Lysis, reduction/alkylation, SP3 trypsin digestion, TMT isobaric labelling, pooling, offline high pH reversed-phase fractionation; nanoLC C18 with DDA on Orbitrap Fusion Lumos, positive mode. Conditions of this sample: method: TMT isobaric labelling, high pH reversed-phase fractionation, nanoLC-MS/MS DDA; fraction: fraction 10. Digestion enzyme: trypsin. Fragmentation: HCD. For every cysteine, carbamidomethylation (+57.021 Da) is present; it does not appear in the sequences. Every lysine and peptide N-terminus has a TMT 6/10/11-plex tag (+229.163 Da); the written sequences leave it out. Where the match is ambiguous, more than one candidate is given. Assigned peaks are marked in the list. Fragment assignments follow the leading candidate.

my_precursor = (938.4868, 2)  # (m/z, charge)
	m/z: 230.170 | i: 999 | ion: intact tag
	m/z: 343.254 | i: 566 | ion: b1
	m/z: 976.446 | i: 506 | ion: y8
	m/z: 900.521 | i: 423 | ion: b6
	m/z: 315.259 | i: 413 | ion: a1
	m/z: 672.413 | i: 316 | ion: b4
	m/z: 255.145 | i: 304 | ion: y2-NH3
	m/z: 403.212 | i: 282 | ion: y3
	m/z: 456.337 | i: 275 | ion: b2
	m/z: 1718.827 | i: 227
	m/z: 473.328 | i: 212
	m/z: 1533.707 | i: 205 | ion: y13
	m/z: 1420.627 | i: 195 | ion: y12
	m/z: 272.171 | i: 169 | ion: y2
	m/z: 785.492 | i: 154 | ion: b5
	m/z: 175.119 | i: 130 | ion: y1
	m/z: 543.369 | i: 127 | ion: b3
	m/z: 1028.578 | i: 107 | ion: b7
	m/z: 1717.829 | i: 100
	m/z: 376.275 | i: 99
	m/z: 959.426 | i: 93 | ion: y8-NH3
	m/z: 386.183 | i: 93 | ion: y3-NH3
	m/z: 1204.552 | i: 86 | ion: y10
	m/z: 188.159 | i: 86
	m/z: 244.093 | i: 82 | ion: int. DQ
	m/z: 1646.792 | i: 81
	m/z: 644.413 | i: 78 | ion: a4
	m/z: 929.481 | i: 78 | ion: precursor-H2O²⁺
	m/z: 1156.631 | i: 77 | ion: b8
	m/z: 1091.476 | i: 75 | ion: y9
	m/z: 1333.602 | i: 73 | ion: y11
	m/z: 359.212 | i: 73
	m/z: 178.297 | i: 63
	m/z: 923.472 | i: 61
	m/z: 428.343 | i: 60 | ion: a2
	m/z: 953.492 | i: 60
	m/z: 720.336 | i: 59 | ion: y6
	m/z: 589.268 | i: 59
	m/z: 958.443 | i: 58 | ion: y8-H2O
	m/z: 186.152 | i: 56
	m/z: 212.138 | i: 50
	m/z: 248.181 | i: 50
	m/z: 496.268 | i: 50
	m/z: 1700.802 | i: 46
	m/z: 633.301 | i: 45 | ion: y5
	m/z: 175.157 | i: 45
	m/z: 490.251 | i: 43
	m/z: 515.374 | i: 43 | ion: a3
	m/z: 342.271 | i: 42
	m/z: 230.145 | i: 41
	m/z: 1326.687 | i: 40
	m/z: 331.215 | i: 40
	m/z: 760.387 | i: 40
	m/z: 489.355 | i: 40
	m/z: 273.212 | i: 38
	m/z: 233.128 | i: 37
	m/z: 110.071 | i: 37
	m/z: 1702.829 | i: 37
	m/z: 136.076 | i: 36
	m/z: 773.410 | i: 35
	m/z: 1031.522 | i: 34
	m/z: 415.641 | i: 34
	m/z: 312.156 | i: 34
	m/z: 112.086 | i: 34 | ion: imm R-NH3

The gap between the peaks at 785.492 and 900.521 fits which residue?
Gap of 115.029 observed, consistent with residue mass 115.027 for aspartate (D).

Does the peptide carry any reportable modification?
None.

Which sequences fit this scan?
LLSELDQQSTEMPR
Conf.: 0.99